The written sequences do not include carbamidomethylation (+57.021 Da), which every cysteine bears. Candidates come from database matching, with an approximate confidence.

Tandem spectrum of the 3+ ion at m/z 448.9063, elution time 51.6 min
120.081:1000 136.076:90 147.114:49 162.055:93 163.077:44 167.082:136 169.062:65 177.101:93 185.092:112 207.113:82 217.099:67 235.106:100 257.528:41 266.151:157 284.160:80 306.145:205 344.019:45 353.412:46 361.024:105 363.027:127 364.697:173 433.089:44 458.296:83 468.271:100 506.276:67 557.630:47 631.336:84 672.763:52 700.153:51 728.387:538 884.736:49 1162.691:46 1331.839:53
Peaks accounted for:
468.271 y4+
631.336 y5+
728.387 y6+
364.697 y6++
506.276 y9++
235.106 b2+
217.099 b2-H2O+
207.113 a2+
167.082 internal-PS-H2O
185.092 internal-PS
266.151 internal-SVP-H2O
284.160 internal-SVP
120.081 imm(F)
136.076 imm(Y)
Rank 1: FSVPSVPYGVHR (confidence 0.90)
Mods: none; Molecular formula: C63H93N17O16; Calculated monoisotopic mass: 1343.6986 Da; Precursor error: -1.2 ppm; Backbone bonds with an ion: 5 of 11; Precursor neutral mass: 1343.697 Da

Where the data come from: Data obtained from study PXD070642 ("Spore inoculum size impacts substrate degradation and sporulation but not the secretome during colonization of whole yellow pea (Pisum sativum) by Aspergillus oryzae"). Species listed for the study: Lathyrus oleraceus and Aspergillus oryzae RIB40. The sample: material: aqueous extract of colonized pea; time: 7 days; medium: whole yellow pea (solid-state fermentation). Protease used: trypsin. Which instrument? Orbitrap Exploris 480.